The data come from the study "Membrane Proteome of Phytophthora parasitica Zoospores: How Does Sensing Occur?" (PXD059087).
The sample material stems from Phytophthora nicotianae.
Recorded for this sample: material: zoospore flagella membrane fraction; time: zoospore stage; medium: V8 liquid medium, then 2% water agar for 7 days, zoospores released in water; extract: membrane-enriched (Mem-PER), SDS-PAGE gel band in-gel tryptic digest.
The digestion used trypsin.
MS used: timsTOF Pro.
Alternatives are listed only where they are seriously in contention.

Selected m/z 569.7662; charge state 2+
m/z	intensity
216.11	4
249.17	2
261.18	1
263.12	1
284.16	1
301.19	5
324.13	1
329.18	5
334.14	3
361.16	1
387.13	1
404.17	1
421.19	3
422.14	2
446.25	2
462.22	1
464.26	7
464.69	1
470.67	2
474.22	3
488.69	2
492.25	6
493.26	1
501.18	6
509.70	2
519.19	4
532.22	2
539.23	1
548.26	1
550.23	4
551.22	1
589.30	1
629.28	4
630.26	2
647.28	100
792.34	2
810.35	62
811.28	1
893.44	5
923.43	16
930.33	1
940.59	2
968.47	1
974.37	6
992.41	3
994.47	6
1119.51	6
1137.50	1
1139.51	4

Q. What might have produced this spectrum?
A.
1. SGALYPEC(+57.02)NK [99%]

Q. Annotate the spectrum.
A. a4 301.19 | b4 329.18 | internal PEC(+57.02) 387.13 | y3 421.19 | y7^2 462.22 | b5 492.25 | y4-18 532.22 | y4 550.23 | b6 589.30 | y5-18 629.28 | y5-17 630.26 | y5 647.28 | y6-18 792.34 | y6 810.35 | y7 923.43 | b9 992.41 | y8 994.47